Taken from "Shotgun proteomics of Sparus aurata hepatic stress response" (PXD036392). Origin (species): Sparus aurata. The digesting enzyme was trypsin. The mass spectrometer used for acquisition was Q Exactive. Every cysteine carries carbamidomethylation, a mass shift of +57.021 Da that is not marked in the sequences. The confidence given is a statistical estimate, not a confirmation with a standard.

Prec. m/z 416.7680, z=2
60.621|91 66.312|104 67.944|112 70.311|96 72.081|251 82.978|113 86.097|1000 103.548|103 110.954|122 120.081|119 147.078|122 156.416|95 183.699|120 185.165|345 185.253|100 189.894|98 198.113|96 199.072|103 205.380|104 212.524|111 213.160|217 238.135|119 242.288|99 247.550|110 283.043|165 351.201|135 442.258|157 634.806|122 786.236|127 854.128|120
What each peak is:
351.201: y3 +FGK
213.160: b2 +IV
185.165: a2
72.081: immonium V
86.097: immonium L/I
120.081: immonium F
Proposed sequence: IVIGVFGK - fairly high, 85%
PTMs: none | Calculated mass: 831.5218 Da | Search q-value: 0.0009 | Protein's organism: Sparus aurata | Measured neutral mass: 831.521 Da